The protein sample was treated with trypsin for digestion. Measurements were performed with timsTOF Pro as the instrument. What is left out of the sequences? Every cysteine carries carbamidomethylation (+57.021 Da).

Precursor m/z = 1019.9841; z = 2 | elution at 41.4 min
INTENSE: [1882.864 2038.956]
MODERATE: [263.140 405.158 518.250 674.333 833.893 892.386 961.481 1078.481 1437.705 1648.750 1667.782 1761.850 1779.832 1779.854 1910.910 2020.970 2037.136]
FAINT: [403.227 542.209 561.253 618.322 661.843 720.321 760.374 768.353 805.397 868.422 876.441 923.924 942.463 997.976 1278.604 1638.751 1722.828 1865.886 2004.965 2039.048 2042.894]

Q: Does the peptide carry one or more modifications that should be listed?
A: No modifications to list.

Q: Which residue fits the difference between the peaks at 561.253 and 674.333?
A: The gap amounts to 113.080; the matching residue is leucine or isoleucine (L/I) at residue mass 113.084.

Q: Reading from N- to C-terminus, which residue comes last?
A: Residue: arginine (R).

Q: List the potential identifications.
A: GVPFCLSTVSVCDVDEVR, very strong, 99%

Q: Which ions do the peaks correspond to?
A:
m/z 403.227: y3
m/z 405.158: int PFC
m/z 518.250: y4
m/z 561.253: b5
m/z 674.333: b6
m/z 892.386: y7
m/z 961.481: b9
m/z 1078.481: y9
m/z 1278.604: y11
m/z 1638.751: y14
m/z 1882.864: y16
m/z 2038.956: precursor